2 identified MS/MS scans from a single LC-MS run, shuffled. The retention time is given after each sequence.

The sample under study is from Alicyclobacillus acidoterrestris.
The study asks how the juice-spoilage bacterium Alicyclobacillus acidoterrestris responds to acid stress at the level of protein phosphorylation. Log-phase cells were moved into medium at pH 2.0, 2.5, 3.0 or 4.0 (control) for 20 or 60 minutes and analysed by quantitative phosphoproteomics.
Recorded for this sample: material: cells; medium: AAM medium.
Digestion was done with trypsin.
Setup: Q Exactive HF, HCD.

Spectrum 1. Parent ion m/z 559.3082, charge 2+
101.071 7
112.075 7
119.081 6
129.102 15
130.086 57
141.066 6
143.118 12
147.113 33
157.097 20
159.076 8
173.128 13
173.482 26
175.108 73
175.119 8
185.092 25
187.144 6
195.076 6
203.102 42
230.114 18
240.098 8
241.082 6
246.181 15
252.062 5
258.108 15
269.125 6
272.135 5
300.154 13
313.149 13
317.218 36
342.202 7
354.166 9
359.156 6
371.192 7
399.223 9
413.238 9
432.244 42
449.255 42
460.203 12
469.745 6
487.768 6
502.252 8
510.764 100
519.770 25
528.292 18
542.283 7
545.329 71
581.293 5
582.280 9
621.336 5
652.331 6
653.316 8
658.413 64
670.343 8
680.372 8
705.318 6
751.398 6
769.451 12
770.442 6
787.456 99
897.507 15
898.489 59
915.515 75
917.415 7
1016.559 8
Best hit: TTQEILDAVK
P(correct): 0.99
Other contenders: none close
Assignments:
101.071 7 imm Q
112.075 7 ?
119.081 6 ?
129.102 15 y1-H2O
130.086 57 y1-NH3
141.066 6 ?
143.118 12 ?
147.113 33 y1
157.097 20 ?
159.076 8 ?
173.128 13 ?
173.482 26 ?
175.108 73 a2
175.119 8 ?
185.092 25 b2-H2O
187.144 6 ?
195.076 6 ?
203.102 42 b2
230.114 18 int(TQ)
240.098 8 int(QE-H2O)
241.082 6 ?
246.181 15 y2
252.062 5 ?
258.108 15 int(QE)
269.125 6 ?
272.135 5 ?
300.154 13 int(LDA)
313.149 13 b3-H2O
317.218 36 y3
342.202 7 int(ILD)
354.166 9 ?
359.156 6 int(TQE)
371.192 7 int(QEI)
399.223 9 int(LDAV)
413.238 9 int(ILDA)
432.244 42 y4
449.255 42 y8-H2O++
460.203 12 b4
469.745 6 ?
487.768 6 ?
502.252 8 ?
510.764 100 ?
519.770 25 ?
528.292 18 ?
542.283 7 ?
545.329 71 y5
581.293 5 ?
582.280 9 ?
621.336 5 ?
652.331 6 ?
653.316 8 ?
658.413 64 y6
670.343 8 ?
680.372 8 ?
705.318 6 ?
751.398 6 ?
769.451 12 y7-H2O
770.442 6 ?
787.456 99 y7
897.507 15 y8-H2O
898.489 59 y8-NH3
915.515 75 y8
917.415 7 ?
1016.559 8 y9
Retention time: 34.8 min

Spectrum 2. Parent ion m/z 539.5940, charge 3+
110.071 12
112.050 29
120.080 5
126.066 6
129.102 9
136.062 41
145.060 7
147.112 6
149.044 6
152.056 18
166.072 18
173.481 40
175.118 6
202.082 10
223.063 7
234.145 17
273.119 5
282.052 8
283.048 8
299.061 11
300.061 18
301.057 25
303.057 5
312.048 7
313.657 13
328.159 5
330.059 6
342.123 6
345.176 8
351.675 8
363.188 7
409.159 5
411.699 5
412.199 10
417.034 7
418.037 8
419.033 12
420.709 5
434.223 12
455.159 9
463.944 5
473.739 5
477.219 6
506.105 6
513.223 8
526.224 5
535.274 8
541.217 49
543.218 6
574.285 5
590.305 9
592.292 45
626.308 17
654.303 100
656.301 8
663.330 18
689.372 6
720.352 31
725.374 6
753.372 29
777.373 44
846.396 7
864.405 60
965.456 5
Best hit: M(ox)GHAGAIVSGGAGTAESK
P(correct): 0.95
Other contenders: none close
Assignments:
110.071 12 imm H
112.050 29 ?
120.080 5 ?
126.066 6 ?
129.102 9 y1-H2O
136.062 41 ?
145.060 7 int(SG)
147.112 6 y1
149.044 6 ?
152.056 18 ?
166.072 18 ?
173.481 40 ?
175.118 6 ?
202.082 10 int(SGG)
223.063 7 ?
234.145 17 y2
273.119 5 int(SGGA)
282.052 8 ?
283.048 8 ?
299.061 11 ?
300.061 18 ?
301.057 25 ?
303.057 5 ?
312.048 7 ?
313.657 13 ?
328.159 5 ?
330.059 6 ?
342.123 6 b3
345.176 8 y3-H2O
351.675 8 y8-H2O++
363.188 7 y3
409.159 5 ?
411.699 5 b9-H2O++
412.199 10 ?
417.034 7 ?
418.037 8 ?
419.033 12 ?
420.709 5 b9++
434.223 12 y4
455.159 9 ?
463.944 5 ?
473.739 5 ?
477.219 6 b6-CH4SO
506.105 6 ?
513.223 8 a6
526.224 5 ?
535.274 8 y5
541.217 49 b6
543.218 6 ?
574.285 5 y6-H2O
590.305 9 b7-CH4SO
592.292 45 y6
626.308 17 a7
654.303 100 b7
656.301 8 ?
663.330 18 y7
689.372 6 b8-CH4SO
720.352 31 y8
725.374 6 a8
753.372 29 b8
777.373 44 y9
846.396 7 y10-H2O
864.405 60 y10
965.456 5 ?
Retention time: 15.6 min